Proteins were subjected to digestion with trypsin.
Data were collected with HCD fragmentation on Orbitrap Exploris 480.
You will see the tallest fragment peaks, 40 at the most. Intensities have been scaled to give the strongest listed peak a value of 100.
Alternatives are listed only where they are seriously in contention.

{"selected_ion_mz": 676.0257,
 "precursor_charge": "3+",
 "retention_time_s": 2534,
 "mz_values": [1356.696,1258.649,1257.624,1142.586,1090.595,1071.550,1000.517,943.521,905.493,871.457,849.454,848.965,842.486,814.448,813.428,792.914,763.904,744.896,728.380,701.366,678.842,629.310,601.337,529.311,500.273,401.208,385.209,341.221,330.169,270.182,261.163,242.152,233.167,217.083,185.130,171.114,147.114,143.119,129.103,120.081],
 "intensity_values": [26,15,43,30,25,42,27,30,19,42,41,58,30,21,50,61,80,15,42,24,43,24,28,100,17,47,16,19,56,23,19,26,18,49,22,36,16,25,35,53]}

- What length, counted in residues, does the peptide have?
  Number of residues: 20.

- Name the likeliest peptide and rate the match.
  TDIAVAVVDAAEGLGDPERK [99%]

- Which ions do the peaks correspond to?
  y(1) at 147.114, y(4) at 529.311, y(6) at 701.366, y(7) at 814.448, y(8) at 871.457, y(9) at 1000.517, y(10) at 1071.550, y(11) at 1142.586, y(12) at 1257.624, y(12)^2+ at 629.310, y(13) at 1356.696, y(13)^2+ at 678.842, y(14)^2+ at 728.380, y(15)^2+ at 763.904, y(16)^2+ at 813.428, y(17)^2+ at 848.965, y(18)^2+ at 905.493, b(2) at 217.083, b(3) at 330.169, b(4) at 401.208, b(5) at 500.273, y(1)-H2O at 129.103, int(AV-CO) at 143.119, int(AV) at 171.114, int(IA) at 185.130, int(AVA) at 242.152, int(VAV) at 270.182, int(AVAV) at 341.221, int(AVVD) at 385.209